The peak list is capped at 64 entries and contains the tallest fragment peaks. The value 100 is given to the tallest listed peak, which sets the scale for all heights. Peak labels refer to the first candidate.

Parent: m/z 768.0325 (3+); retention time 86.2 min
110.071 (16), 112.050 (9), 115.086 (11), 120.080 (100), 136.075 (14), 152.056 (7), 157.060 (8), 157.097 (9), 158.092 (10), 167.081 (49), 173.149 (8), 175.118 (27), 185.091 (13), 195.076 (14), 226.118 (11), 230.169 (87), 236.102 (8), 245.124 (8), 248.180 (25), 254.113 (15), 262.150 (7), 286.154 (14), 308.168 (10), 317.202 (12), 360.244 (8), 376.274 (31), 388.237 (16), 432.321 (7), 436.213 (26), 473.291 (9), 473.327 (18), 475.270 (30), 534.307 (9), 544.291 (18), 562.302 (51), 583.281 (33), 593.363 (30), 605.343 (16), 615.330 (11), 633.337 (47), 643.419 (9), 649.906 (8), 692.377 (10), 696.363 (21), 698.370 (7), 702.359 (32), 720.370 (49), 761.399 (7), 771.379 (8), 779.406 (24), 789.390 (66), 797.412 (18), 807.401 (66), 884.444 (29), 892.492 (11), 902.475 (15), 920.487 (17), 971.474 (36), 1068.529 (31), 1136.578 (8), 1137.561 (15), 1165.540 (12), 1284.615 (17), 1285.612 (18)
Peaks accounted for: 120.080 = Imm-F; 157.097 = int. PS-CO; 158.092 = y1-NH3; 167.081 = int. PS-H2O; 175.118 = y1; 185.091 = int. PS; 230.169 = cleaved tag; 245.124 = y2-NH3; 262.150 = y2; 317.202 = b1; 360.244 = a2; 388.237 = b2; 436.213 = y4; 475.270 = b3; 534.307 = a4; 544.291 = b4-H2O; 562.302 = b4; 583.281 = y5; 605.343 = a5; 615.330 = b5-H2O; 633.337 = b5; 692.377 = a6; 696.363 = y6; 702.359 = b6-H2O; 720.370 = b6; 779.406 = y7-H2O; 789.390 = b7-H2O; 797.412 = y7; 807.401 = b7; 884.444 = y8; 892.492 = a8; 902.475 = b8-H2O; 920.487 = b8; 971.474 = y9; 1068.529 = y10; 1136.578 = b10-H3PO4; 1284.615 = y12-H3PO4; 1285.612 = y12-H3PO4 iso1
Assignment: [TMT6plex]-SASSASSLFS[Phospho]PSSTLFSSSR [99%]
Chemical formula: C92[13C]4H154N24[15N]O38P | Intensity explained: 76% | Bonds covered: 17 of 19 | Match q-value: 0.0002 | Protein match: Pumilio homolog 1 (PUM1, Q14671) | Protein positions: 797-816 | Observed mass: 2301.076 Da | Order taken from the database: F9-S10

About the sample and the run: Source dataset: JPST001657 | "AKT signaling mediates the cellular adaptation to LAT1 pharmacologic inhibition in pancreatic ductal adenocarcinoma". The specimen is from Homo sapiens. The protease here was trypsin. The data come from Q Exactive.